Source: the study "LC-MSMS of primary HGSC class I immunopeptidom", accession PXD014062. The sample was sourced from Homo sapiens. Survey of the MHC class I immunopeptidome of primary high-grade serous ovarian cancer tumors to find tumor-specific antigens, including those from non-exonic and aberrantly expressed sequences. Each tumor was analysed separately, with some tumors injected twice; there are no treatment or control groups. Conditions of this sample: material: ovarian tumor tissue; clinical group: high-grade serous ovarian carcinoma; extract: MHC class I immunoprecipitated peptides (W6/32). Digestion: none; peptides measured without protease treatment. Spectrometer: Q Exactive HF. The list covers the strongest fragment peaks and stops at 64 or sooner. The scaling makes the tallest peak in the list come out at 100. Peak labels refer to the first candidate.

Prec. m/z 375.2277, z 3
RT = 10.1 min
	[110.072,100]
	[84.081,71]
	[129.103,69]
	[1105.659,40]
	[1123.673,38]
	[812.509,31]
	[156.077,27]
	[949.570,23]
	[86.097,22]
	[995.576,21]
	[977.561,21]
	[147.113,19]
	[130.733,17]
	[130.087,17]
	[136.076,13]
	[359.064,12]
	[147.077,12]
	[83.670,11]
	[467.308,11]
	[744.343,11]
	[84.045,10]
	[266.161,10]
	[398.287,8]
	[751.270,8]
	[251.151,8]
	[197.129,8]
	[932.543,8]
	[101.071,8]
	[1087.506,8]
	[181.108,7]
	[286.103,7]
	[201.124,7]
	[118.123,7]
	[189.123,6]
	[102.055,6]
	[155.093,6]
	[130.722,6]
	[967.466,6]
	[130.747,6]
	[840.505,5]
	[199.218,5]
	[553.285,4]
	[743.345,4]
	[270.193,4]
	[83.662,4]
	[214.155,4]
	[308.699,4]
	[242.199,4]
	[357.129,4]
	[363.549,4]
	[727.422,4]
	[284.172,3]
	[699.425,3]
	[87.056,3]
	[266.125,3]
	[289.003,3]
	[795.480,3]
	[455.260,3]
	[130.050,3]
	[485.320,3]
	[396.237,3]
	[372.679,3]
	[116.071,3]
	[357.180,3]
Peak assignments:
y(1)	147.113
y(2)	284.172
b(2)	270.193
b(3)	398.287
b(4)	485.320
b(6)	727.422
b(7)	840.505
b(8)	977.561
y(1)-H2O	129.103
y(1)-NH3	130.087
y(2)-H2O	266.161
b(4)-H2O	467.308
a(2)	242.199
a(6)	699.425
a(7)	812.509
a(8)	949.570
prec	1123.673
immonium Q-NH3	84.045
immonium K-NH3	84.081
immonium L/I	86.097
immonium N	87.056
immonium Q	101.071
immonium H	110.072
Candidates, best first:
  RIKSNQIHK (high, 99%)
PTMs: none; Formula: C48H86N18O13; Mass error: -0.8 ppm; Matched intensity: 60%; Bonds covered: 6 of 8; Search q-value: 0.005; Protein match: E3 ubiquitin-protein ligase BRE1A (RNF20, Q5VTR2); Order not fixed by the main ion series: R1-I2, N5-Q6